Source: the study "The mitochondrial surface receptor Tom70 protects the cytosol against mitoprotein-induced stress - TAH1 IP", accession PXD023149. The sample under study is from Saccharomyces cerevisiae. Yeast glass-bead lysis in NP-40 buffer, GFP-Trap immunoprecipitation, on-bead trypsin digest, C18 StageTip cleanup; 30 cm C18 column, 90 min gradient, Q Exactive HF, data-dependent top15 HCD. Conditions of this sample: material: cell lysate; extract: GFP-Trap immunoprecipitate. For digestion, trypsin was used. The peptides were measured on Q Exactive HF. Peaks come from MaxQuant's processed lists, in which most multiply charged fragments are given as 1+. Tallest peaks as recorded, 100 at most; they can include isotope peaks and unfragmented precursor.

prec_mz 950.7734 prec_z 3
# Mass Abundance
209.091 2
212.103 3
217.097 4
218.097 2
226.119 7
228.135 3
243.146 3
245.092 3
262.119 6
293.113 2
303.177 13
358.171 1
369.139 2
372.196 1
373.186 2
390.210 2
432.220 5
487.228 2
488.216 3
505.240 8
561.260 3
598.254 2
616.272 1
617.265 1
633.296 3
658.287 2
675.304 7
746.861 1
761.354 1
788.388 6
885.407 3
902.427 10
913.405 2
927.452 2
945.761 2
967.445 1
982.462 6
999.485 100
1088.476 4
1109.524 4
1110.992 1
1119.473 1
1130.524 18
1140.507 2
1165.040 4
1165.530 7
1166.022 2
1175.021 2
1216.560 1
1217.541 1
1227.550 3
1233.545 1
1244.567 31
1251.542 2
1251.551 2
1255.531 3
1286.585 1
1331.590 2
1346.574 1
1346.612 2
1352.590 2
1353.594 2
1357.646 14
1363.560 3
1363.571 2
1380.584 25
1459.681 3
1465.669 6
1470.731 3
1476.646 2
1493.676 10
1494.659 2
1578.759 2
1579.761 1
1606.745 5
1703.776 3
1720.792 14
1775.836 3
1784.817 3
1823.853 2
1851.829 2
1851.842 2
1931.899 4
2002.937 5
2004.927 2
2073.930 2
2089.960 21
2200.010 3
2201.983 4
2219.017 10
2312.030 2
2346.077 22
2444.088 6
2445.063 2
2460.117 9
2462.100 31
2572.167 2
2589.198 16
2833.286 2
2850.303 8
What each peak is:
mz,ion
303.18,y2 +QR
432.22,y3 +E
561.26,y4 +E
675.30,y5 +N
788.39,y6 +L
902.43,y7 +N
999.49,y8 +P
1130.52,y9 +M
1244.57,y10 +N
1357.65,y11 +L
1470.73,y12 +I
1784.82,y14 +YE[Cation:Na]
1931.90,y15 +F
2002.94,y16 +A
2089.96,y17 +S
1109.52,y18^2+ +Q
2346.08,y19 +Q
2589.20,y21 +KD
262.12,b2 +FN
390.21,b3 +K
505.24,b4 +D
633.30,b5 +Q
761.35,b6 +Q
1380.58,b11
1493.68,b12 +I
1606.75,b13 +L
1720.79,b14 +N
1851.83,b15 +M
885.41,y7-17
982.46,y8-17
1227.55,y10-17
2200.01,y18-18
1165.04,y19-17^2+
2444.09,y20-17
2572.17,y21-17
1286.59,y21-17^2+
245.09,b2-17
373.19,b3-17
487.23,b4-18
488.22,b4-17
616.27,b5-17
1363.56,b11-17
1476.65,b12-17
1703.78,b14-17
1352.59,a11
1465.67,a12
1578.76,a13
2850.30,p
212.10,int PN
228.14,int LN
243.15,int NK
358.17,int NKD
1353.59,a11 isotope
1579.76,a13 isotope
Peptide call: FNKDQQSAFYEILNMPNLNEEQR with a sodium ion in place of a proton (+21.982 Da); the site is not settled
Reliability: 90%
Source protein: Immunoglobulin G-binding protein A (spa, P38507)
Organism: Staphylococcus aureus